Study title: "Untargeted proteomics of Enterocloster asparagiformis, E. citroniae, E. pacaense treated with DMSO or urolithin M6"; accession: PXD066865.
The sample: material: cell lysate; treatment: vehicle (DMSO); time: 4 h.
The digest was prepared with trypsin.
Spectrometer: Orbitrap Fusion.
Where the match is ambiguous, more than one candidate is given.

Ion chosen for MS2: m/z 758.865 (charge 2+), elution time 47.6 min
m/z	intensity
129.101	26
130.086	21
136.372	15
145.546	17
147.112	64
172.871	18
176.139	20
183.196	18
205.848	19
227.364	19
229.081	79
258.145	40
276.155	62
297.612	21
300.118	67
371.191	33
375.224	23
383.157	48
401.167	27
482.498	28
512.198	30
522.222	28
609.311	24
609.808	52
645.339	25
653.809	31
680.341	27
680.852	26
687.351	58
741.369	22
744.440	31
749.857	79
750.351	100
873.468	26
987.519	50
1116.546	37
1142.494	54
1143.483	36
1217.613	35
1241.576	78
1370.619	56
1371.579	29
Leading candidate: (+27.99)-EAATENENRVVEK
P(correct): 90%
Alternative assignments: none close
Molecular formula: C61H101N19O26
Share of listed intensity explained: 70%
Bond coverage: 11 of 12
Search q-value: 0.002
Source protein: Trigger factor (tig, C0D191)
Location: 282-294
Protein's organism: [Clostridium] asparagiforme
Neutral mass: 1515.715 Da
Order not shown by the fragments: N8-R9
What each peak is: 129.101 (y1-18), 130.086 (y1-17), 147.112 (y1), 229.081 (b2), 258.145 (y2-18), 276.155 (y2), 300.118 (b3), 375.224 (y3), 383.157 (b4-18), 401.167 (b4), 512.198 (b5-18), 522.222 (b9^2+), 609.311 (y10^2+), 680.341 (y12^2+), 744.440 (y6), 749.857 (precursor-18^2+), 750.351 (precursor-17^2+), 873.468 (y7), 987.519 (y8), 1116.546 (y9), 1142.494 (b10), 1217.613 (y10), 1241.576 (b11), 1370.619 (b12)